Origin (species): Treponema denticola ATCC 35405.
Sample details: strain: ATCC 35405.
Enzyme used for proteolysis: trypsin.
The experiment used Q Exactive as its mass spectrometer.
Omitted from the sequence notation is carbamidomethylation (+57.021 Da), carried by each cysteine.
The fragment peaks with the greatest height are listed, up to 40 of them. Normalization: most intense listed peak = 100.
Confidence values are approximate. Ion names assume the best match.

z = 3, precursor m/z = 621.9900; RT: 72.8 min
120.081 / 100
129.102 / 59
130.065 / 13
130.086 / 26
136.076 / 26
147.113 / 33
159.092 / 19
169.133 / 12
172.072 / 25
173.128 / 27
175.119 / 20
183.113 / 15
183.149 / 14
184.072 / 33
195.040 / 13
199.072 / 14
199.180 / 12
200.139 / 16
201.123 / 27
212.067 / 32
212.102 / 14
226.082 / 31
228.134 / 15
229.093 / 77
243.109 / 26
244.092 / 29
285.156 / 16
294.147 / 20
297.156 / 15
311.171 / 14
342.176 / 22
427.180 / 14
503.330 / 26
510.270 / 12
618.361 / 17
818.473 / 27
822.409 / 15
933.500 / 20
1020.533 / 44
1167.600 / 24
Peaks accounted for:
- 147.113: y1
- 503.330: y4
- 618.361: y5
- 818.473: y7
- 933.500: y8
- 1020.533: y9
- 1167.600: y10
- 229.093: b2
- 342.176: b3
- 129.102: y1-H2O
- 130.086: y1-NH3
- 200.139: y3-NH3^2
- 212.067: b2-NH3
- 172.072: internal GN
- 173.128: internal SL-CO
- 183.113: internal SL-H2O
- 201.123: internal SL
- 228.134: internal NI
- 243.109: internal GNA
- 285.156: internal LGN
- 120.081: Imm-F
Interpretation: NNILGNAFSDSLDSIRK (high)
Theoretical neutral mass: 1862.9486 Da
Error: -0.3 ppm
Intensity explained: 66%
Bonds covered: 9 of 16
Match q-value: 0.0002
From protein: Conserved domain protein (TDE_1919, Q73LE6)
Position in protein: 478-494
Organism: Treponema denticola
Neutral mass: 1862.948 Da
Residues whose order the peaks leave open: L4-A7, S11-L12, S14-R16